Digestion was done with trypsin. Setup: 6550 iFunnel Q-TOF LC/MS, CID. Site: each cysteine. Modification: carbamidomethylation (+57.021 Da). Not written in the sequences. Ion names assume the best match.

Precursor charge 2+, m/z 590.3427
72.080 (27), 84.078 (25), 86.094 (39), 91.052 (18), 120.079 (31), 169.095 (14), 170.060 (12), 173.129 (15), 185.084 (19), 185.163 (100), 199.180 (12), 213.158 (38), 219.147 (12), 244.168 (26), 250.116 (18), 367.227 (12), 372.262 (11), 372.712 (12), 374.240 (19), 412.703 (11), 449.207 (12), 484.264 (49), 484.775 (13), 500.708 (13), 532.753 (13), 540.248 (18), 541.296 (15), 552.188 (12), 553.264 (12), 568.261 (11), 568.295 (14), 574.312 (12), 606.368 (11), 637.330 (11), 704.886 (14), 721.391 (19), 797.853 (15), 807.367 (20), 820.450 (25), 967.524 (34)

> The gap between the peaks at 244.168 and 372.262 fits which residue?
Observed 128.094, residue mass 128.095, matched to lysine (K).

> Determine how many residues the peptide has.
It has 10 residues.

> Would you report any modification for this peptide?
No, none.

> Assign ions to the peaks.
72.080,imm. V
86.094,imm. L/I
120.079,imm. F
185.163,a2
213.158,b2
244.168,y2
372.262,y3
449.207,internal-VDYA
484.264,y8++
606.368,y5
721.391,y6
820.450,y7
967.524,y8

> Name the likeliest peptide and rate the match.
VIFVDYAKPK
Confidence: firm
Next best: none close

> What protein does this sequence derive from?
Cold-inducible RNA-binding protein (L484_019178, W9RGT6, Morus notabilis), residues 105 to 114.